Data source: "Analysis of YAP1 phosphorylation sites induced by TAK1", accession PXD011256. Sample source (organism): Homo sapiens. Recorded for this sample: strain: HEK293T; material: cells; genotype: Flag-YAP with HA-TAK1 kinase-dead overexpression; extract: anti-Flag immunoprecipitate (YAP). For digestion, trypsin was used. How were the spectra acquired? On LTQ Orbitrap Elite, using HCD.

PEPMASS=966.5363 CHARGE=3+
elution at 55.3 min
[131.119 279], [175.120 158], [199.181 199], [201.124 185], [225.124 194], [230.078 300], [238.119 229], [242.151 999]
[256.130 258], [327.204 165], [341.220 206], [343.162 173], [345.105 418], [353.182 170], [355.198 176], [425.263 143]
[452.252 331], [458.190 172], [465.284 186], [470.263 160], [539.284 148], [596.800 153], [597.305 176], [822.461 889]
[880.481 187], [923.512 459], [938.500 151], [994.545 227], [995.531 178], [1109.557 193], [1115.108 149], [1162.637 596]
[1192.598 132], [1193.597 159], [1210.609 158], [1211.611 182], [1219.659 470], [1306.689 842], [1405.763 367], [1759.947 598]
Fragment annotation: y1 +R 175.120, y3 +HL 425.263, y7 822.461, y8 +T 923.512, y9 +A 994.545, y11 +PA 1162.637, y12 +G 1219.659, y13 +S 1306.689, y14 +V 1405.763, y18 1759.947, y18++ 880.481, y23++ 1115.108, b2 +LQ 242.151, b2-NH3 225.124, b5-H2O 465.284, PGT-H2O internal 238.119, PGT internal 256.130, LGAV internal 341.220, SPGT internal 343.162, AVSP internal 355.198, PGTLT internal 470.263, PAATPT internal 539.284
Assignment: LQLGAVSPGTLTPTGVVSGPAATPTAQHLR [90%]
Chemical formula: C127H213N37O40 | Monoisotopic mass: 2896.5771 Da | Precursor mass error: +3.5 ppm | Explained intensity: 68% | Protein: Transcriptional coactivator YAP1 (YAP1, P46937) | Precursor neutral mass: 2896.587 Da | Stretches of unproven order: L1-Q2, L3-S7, P8-T12, P13-V16, P20-A21, P24-Q27, H28-L29